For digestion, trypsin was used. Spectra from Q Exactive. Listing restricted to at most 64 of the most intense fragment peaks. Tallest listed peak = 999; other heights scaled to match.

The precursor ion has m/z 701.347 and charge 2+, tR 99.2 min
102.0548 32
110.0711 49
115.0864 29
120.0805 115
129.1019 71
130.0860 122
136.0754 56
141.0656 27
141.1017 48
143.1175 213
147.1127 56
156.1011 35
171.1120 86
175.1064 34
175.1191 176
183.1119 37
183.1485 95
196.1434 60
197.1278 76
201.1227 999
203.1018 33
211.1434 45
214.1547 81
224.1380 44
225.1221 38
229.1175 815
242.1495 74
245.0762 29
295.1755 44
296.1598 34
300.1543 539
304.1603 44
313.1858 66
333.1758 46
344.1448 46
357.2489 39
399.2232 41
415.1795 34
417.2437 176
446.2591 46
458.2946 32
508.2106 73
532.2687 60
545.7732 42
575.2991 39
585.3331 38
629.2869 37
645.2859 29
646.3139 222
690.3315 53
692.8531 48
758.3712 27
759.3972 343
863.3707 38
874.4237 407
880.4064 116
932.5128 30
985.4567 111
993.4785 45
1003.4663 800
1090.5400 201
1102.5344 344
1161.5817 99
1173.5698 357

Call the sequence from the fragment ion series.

Taking the precursor at m/z 701.347 with its charge of 2+, we get a neutral mass of 1400.679 Da.

y ladder, starting at 19.018 for water plus a proton, read from the C-terminus:
y1 175.1191: +156.1013 = R
y2 304.1603: +129.0412 = E
y3 417.2437: +113.0834 = L/I
y4 532.2687: +115.0250 = D
y5 646.3139: +114.0452 = N
y6 759.3972: +113.0833 = L/I
y7 874.4237: +115.0265 = D
y8 1003.4663: +129.0426 = E
y9 1102.5344: +99.0681 = V
y10 1173.5698: +71.0354 = A
From the end of the y ladder to the whole peptide (MH+): 228.12 = a gap that may be D + L/I, or E + V (this step gives no order)

Series: b; read from: N-terminus; start: a proton (1.007):
b2 229.1175: +228.1102 = a gap that may be D + L/I, or E + V, or M + P (this step gives no order)
b3 300.1543: +71.0368 = A
b4 399.2232: +99.0689 = V

Result: <228.1102>AVEDLNDLER, incomplete where a mass is shown. L is written for L/I.

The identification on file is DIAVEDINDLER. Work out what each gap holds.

DI accounts for the 228.1102 gap (calc. 228.111).
Total: 1400.678 Da calculated, 1400.679 Da from the precursor.

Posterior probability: 99%
Labelled peaks:
175.1191 → y1+
304.1603 → y2+
417.2437 → y3+
532.2687 → y4+
646.3139 → y5+
759.3972 → y6+
874.4237 → y7+
1003.4663 → y8+
1102.5344 → y9+
1173.5698 → y10+
229.1175 → b2+
300.1543 → b3+
399.2232 → b4+
629.2869 → y5-NH3+
201.1227 → a2+
143.1175 → int AV-CO
171.1120 → int AV
245.0762 → int ED
344.1448 → int VED
415.1795 → int AVED
102.0548 → imm E